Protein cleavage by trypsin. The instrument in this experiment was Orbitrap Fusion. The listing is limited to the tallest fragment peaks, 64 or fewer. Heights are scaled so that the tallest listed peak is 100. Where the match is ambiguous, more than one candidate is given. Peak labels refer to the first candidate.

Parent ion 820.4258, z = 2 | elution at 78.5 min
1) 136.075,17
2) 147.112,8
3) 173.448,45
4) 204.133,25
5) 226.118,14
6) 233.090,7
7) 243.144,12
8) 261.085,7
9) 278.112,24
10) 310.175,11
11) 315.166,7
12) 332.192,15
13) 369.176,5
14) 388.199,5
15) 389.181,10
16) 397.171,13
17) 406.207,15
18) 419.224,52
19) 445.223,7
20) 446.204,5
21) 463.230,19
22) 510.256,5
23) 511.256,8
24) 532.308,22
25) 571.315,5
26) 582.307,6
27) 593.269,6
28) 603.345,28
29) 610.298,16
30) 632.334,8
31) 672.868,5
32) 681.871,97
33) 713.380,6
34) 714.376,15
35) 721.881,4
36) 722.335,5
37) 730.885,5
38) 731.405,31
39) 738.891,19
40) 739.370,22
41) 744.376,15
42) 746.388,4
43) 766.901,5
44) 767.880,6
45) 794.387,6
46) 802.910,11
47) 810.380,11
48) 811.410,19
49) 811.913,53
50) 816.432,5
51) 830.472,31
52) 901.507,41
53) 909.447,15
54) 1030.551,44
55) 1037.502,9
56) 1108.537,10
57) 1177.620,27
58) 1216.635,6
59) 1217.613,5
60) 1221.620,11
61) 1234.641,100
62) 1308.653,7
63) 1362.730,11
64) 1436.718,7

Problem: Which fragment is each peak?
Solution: y1 +K = 147.112, y2 +G = 204.133, y3 +Q = 332.192, y4 +S = 419.224, y5 +L = 532.308, y6 +A = 603.345, y7 +Q = 731.405, y8 +V = 830.472, y9 +A = 901.507, y10 +E = 1030.551, y11 +F = 1177.620, y12 +G = 1234.641, y13 +K = 1362.730, y13^2 = 681.871, y14^2 +N = 738.891, b2 +YN = 278.112, b3 +K = 406.207, b4 +G = 463.230, b5 +F = 610.298, b7 +EA = 810.380, b8 +V = 909.447, b9 +Q = 1037.502, b10 +A = 1108.537, b11 +L = 1221.620, b12 +S = 1308.653, b13 +Q = 1436.718, y3-NH3 = 315.166, y7-NH3 = 714.376, y12-H2O = 1216.635, y12-NH3 = 1217.613, y13-H2O^2 = 672.868, b2-NH3 = 261.085, b3-H2O = 388.199, b3-NH3 = 389.181, b4-H2O = 445.223, b4-NH3 = 446.204, b5-NH3 = 593.269, b9-H2O^2 = 510.256, p-H2O^2 = 811.410, p-NH3^2 = 811.913, NK internal = 243.144, immonium Y = 136.075

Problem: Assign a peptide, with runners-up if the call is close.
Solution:
  YNKGFEAVQALSQGK	very strong, 99%